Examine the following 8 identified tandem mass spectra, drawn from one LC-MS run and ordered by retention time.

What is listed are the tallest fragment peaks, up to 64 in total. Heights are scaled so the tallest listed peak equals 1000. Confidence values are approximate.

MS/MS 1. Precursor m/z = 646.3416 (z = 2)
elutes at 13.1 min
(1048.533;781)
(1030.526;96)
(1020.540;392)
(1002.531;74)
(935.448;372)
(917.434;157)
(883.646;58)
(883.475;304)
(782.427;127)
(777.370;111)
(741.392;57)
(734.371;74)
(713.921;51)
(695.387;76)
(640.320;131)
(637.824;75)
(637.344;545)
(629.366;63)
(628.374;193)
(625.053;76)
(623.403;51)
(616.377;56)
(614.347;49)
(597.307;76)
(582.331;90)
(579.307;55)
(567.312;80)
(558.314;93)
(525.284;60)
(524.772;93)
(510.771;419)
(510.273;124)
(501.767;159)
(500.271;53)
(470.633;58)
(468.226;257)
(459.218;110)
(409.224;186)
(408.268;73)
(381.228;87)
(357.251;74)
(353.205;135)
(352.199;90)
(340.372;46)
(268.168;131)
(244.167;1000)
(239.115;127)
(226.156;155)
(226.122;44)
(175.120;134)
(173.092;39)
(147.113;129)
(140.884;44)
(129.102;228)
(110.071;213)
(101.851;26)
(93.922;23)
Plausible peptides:
1. SAIHTSHSNIPK [near certain]
Molecular formula: C55H90N18O18 | Monoisotopic mass: 1290.6680 Da | Error: +0.5 ppm | Residues whose order the peaks leave open: S1-A2, S8-N9
Peaks accounted for: 147.113 y1, 244.167 y2, 357.251 y3, 695.387 y6, 782.427 y7, 883.475 y8, 1020.540 y9, 510.771 y9^2, 567.312 y10^2, 409.224 b4, 510.273 b5, 597.307 b6, 734.371 b7, 935.448 b9, 468.226 b9^2, 1048.533 b10, 524.772 b10^2, 129.102 y1-H2O, 226.156 y2-H2O, 1002.531 y9-H2O, 501.767 y9-H2O^2, 558.314 y10-H2O^2, 579.307 b6-H2O, 917.434 b9-H2O, 459.218 b9-H2O^2, 1030.526 b10-H2O, 381.228 a4, 637.344 prec-H2O^2, 637.824 prec-NH3^2, 239.115 internal HT, 110.071 H immonium

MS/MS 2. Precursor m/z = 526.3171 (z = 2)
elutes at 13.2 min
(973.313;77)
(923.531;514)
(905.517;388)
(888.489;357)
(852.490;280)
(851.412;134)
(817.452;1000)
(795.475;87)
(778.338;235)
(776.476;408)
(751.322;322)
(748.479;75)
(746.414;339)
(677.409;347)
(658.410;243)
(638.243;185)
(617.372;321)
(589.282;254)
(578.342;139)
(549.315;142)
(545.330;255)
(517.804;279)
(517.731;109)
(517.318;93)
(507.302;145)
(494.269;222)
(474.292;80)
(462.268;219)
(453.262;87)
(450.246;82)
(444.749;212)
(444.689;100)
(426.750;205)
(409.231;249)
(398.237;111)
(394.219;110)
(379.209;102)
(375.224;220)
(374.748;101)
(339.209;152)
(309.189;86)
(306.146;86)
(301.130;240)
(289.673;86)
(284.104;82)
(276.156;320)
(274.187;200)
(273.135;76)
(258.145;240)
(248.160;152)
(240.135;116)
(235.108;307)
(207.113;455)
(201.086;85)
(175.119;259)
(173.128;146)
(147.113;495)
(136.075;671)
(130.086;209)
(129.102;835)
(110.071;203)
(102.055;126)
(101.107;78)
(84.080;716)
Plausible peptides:
1. KAGHLAVVEK [near certain]
Molecular formula: C47H82N14O13 | Monoisotopic mass: 1050.6186 Da | Error: +1.0 ppm | Residues whose order the peaks leave open: none
Peaks accounted for: 147.113 y1, 276.156 y2, 375.224 y3, 474.292 y4, 545.330 y5, 658.410 y6, 795.475 y7, 398.237 y7^2, 852.490 y8, 426.750 y8^2, 923.531 y9, 462.268 y9^2, 394.219 b4, 507.302 b5, 578.342 b6, 289.673 b6^2, 677.409 b7, 339.209 b7^2, 776.476 b8, 905.517 b9, 453.262 b9^2, 129.102 y1-H2O, 130.086 y1-NH3, 258.145 y2-H2O, 240.135 b3-NH3, 888.489 b9-NH3, 444.749 b9-NH3^2, 101.107 a1, 748.479 a8, 517.318 prec-H2O^2, 517.804 prec-NH3^2, 379.209 internal AGHL, 84.080 K-NH3 immonium, 102.055 E immonium, 110.071 H immonium

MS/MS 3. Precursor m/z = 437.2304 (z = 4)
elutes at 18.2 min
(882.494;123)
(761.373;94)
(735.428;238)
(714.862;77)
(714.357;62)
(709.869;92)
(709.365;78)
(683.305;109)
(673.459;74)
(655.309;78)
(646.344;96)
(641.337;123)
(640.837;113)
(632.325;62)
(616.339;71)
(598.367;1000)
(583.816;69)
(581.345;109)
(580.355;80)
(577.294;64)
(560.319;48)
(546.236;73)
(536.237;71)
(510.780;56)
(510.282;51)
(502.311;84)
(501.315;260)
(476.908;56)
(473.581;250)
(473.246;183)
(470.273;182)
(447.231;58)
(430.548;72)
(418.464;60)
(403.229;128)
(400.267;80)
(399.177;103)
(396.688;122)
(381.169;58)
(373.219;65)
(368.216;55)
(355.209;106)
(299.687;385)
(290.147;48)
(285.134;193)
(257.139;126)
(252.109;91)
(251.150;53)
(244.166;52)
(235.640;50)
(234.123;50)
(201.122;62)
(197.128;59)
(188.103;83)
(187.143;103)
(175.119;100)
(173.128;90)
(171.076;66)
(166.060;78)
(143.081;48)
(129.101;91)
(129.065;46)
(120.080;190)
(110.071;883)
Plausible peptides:
1. NTIHNFHFHPTRPK [near certain]
Molecular formula: C80H116N26O19 | Monoisotopic mass: 1744.8910 Da | Error: +0.9 ppm | Residues whose order the peaks leave open: N1-I3, P13-K14
Peaks accounted for: 244.166 y2, 400.267 y3, 501.315 y4, 598.367 y5, 299.687 y5^2, 735.428 y6, 368.216 y6^2, 882.494 y7, 510.282 y8^2, 583.816 y9^2, 640.837 y10^2, 709.365 y11^2, 473.246 y11^3, 129.101 y1-H2O, 580.355 y5-H2O, 581.345 y5-NH3, 632.325 y10-NH3^2, 188.103 a2, 251.150 internal IH, 252.109 internal HN, 257.139 internal FH-CO, 285.134 internal FH, 355.209 internal PTR, 399.177 internal HNF, 536.237 internal HNFH, 110.071 H immonium, 120.080 F immonium, 473.581 y11^3 M+1, 510.780 y8^2 M+1, 641.337 y10^2 M+1, 709.869 y11^2 M+1

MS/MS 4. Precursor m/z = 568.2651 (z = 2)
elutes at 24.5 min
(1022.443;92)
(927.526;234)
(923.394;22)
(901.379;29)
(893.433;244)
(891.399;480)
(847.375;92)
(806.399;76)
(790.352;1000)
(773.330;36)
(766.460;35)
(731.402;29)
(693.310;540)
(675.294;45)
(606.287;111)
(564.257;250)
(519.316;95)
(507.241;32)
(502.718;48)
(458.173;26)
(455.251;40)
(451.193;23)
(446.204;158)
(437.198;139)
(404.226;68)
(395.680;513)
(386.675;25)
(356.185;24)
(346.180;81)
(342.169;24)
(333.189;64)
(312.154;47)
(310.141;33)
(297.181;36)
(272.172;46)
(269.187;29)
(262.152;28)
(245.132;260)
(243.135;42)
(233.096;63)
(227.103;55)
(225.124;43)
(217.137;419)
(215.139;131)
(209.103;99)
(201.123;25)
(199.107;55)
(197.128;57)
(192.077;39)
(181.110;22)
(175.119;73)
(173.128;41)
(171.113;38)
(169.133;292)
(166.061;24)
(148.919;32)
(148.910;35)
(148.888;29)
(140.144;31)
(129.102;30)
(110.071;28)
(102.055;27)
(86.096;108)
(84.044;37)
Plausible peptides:
1. LMTPEC[+57.0215]ASAR [near certain]
Molecular formula: C45H78N14O16S2 | Monoisotopic mass: 1134.5162 Da | Error: -0.5 ppm | Residues whose order the peaks leave open: P4-E5, S8-A9
Peaks accounted for: 175.119 y1, 333.189 y3, 404.226 y4, 564.257 y5, 790.352 y7, 395.680 y7^2, 891.399 y8, 446.204 y8^2, 1022.443 y9, 245.132 b2, 346.180 b3, 675.294 y6-H2O, 773.330 y7-NH3, 386.675 y7-H2O^2, 437.198 y8-H2O^2, 502.718 y9-H2O^2, 217.137 a2, 171.113 internal TP-CO, 199.107 internal TP, 227.103 internal PE, 233.096 internal MT, 458.173 internal PEC[+57.0215]A, 84.044 E-H2O immonium, 86.096 L/I immonium, 102.055 E immonium

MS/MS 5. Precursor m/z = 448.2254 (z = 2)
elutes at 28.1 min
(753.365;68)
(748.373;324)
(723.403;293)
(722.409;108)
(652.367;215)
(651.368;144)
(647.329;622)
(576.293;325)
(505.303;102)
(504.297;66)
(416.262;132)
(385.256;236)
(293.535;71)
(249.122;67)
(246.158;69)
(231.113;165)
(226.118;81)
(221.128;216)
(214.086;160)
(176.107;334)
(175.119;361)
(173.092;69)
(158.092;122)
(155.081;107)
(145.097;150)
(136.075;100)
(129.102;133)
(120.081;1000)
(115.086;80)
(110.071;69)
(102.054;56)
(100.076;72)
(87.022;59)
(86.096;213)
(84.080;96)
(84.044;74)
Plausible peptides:
1. FTAC[+57.0215]GLAR [near certain]
Molecular formula: C38H62N12O11S | Monoisotopic mass: 894.4382 Da | Error: -2.1 ppm | Residues whose order the peaks leave open: G5-L6
Peaks accounted for: 175.119 y1, 246.158 y2, 416.262 y4, 576.293 y5, 647.329 y6, 748.373 y7, 249.122 b2, 158.092 y1-NH3, 231.113 b2-H2O, 221.128 a2, 145.097 internal TA-CO, 155.081 internal TA-H2O, 173.092 internal TA, 86.096 L/I immonium, 120.081 F immonium

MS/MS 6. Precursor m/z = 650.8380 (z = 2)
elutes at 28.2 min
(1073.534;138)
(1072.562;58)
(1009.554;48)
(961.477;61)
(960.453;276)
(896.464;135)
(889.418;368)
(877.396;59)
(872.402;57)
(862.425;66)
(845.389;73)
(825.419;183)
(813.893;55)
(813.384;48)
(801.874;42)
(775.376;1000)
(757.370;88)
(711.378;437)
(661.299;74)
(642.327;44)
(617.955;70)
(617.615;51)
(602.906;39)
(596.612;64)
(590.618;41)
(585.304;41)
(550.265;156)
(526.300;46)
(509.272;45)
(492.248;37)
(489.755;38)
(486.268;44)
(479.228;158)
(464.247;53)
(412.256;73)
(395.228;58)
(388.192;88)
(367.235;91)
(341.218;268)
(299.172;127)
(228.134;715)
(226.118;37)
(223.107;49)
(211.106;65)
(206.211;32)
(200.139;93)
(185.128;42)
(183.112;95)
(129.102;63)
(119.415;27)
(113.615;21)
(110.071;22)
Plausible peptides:
1. LNLANPQAGM[+15.9949]QK [near certain]
Molecular formula: C54H93N17O18S | Monoisotopic mass: 1299.6605 Da | Error: +0.7 ppm | Residues whose order the peaks leave open: L1-N2, P6-Q7, G9-K12
Peaks accounted for: 479.228 y4, 550.265 y5, 775.376 y7, 388.192 y7^2, 889.418 y8, 960.453 y9, 1073.534 y10, 228.134 b2, 341.218 b3, 412.256 b4, 526.300 b5, 129.102 y1-H2O, 486.268 y5-CH4SO, 661.299 y6-NH3, 711.378 y7-CH4SO, 825.419 y8-CH4SO, 211.106 b2-NH3, 395.228 b4-NH3, 509.272 b5-NH3, 200.139 a2, 642.327 prec-NH3^2, 185.128 internal LA, 226.118 internal PQ, 299.172 internal NLA

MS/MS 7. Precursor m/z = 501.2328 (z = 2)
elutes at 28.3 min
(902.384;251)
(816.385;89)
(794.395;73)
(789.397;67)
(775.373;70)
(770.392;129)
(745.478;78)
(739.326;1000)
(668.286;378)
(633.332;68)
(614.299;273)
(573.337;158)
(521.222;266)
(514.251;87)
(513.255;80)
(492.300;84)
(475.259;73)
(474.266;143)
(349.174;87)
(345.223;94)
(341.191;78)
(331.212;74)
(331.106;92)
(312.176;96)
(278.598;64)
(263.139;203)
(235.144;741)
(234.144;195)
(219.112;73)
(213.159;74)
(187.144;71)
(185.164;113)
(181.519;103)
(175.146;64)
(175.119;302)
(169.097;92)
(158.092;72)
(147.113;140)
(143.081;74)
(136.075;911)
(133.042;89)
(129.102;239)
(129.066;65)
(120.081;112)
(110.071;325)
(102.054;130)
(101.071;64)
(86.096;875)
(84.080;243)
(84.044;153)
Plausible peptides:
1. VYAFGDDSK [near certain]
Molecular formula: C45H64N10O16 | Monoisotopic mass: 1000.4502 Da | Error: +0.9 ppm | Residues whose order the peaks leave open: G5-D6
Peaks accounted for: 147.113 y1, 234.144 y2, 349.174 y3, 521.222 y5, 668.286 y6, 739.326 y7, 902.384 y8, 263.139 b2, 129.102 y1-H2O, 235.144 a2, 219.112 internal AF, 84.080 K-NH3 immonium, 120.081 F immonium, 136.075 Y immonium

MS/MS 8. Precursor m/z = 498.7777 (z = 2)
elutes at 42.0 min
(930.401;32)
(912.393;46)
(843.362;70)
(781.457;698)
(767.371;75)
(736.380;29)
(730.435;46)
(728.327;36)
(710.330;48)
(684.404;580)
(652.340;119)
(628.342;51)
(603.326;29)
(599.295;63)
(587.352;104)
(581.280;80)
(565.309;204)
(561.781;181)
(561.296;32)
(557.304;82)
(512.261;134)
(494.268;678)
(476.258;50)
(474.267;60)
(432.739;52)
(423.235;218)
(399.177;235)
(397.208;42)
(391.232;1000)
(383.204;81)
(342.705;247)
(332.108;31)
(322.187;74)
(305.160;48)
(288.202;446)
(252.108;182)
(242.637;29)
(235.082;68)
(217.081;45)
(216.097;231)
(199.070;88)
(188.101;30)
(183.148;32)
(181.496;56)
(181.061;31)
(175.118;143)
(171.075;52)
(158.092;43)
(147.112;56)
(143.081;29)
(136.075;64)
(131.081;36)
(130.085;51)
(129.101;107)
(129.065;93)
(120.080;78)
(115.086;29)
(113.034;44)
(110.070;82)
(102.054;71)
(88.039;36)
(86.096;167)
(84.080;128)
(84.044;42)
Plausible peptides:
1. TNPPLADLR [near certain]
Molecular formula: C43H73N13O14 | Monoisotopic mass: 995.5400 Da | Error: +0.9 ppm | Residues whose order the peaks leave open: T1-N2, A6-D7
Peaks accounted for: 175.118 y1, 288.202 y2, 474.267 y4, 587.352 y5, 684.404 y6, 342.705 y6^2, 781.457 y7, 391.232 y7^2, 216.097 b2, 158.092 y1-NH3, 199.070 b2-NH3, 188.101 a2, 397.208 internal PLAD, 86.096 L/I immonium, 88.039 D immonium
Looks chimeric with: NHFISEDSAATFR (3+), giving 252.108 b2, 322.187 y2, 399.177 b3, 423.235 y3, 494.268 y4, 512.261 b4, 565.309 y5, 599.295 b5, 652.340 y6, 767.371 y7, 843.362 b7, 930.401 b8

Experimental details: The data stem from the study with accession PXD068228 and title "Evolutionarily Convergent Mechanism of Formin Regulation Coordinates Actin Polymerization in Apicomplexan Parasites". The sample analysed here came from Toxoplasma gondii ME49. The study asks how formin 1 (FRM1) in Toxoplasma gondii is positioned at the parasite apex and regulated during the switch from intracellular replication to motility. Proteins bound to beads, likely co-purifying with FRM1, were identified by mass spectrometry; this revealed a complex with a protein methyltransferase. Bead-bound proteins boiled in reducing buffer, partly separated on 12% Bis-Tris gel, Coomassie-stained, excised, reduced, alkylated, trypsin-digested in gel; 2 h C18 nanoLC on Orbitrap Eclipse, data-dependent HCD MS2. Sample details: strain: ME49; extract: in-gel tryptic digest. The protein sample was treated with trypsin for digestion. For these measurements the instrument was Orbitrap Eclipse.